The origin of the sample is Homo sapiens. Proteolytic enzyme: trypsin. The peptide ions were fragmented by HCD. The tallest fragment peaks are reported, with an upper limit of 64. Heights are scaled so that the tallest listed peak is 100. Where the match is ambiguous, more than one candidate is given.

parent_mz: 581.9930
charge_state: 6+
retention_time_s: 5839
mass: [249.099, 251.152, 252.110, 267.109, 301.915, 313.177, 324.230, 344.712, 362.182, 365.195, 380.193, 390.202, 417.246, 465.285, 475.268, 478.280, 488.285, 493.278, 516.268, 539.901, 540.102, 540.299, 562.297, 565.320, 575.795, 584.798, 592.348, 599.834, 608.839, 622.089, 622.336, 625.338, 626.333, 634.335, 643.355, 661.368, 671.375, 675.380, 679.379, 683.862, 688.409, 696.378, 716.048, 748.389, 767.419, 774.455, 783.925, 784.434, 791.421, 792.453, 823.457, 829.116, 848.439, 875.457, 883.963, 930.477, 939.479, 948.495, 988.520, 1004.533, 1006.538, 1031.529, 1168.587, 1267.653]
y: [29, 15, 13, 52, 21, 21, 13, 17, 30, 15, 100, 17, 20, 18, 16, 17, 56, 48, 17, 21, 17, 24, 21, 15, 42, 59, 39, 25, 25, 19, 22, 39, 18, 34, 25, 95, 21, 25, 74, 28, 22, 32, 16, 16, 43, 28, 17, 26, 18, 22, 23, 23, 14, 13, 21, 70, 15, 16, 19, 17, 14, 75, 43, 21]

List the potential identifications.
#1 EHLLVSIPLLINHLQAESIVVHTYAAHALER 0.99

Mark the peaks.
y3 at 417.246, y4 at 488.285, y5 at 625.338, y5 2+ at 313.177, y6 at 696.378, y7 at 767.419, y8 at 930.477, y9 at 1031.529, y9 2+ at 516.268, y10 at 1168.587, y10 2+ at 584.798, y10 3+ at 390.202, y11 at 1267.653, y11 2+ at 634.335, y12 2+ at 683.862, y14 2+ at 783.925, y15 2+ at 848.439, y16 2+ at 883.963, y18 2+ at 1004.533, y21 3+ at 791.421, y22 3+ at 829.116, b2 at 267.109, b3 at 380.193, b4 at 493.278, b5 at 592.348, b6 at 679.379, b7 at 792.453, y10-H2O 2+ at 575.795, y16-NH3 2+ at 875.457, y17-NH3 2+ at 939.479, b2-H2O at 249.099, b3-H2O at 362.182, b4-H2O at 475.268, b6-H2O at 661.368, b7-H2O at 774.455, a4 at 465.285, HL internal at 251.152, NH internal at 252.110, IPL internal at 324.230, INH internal at 365.195, LINH internal at 478.280, y14 2+ 13C at 784.434

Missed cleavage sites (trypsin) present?
Missed sites: 0.

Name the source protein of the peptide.
Exportin-2 (CSE1L, P55060), residues 498 to 528.

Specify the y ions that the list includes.
y3, y4, y5, y6, y7, y8, y9, y10, y11, y12, y14, y15, y16, y18, y21 and y22.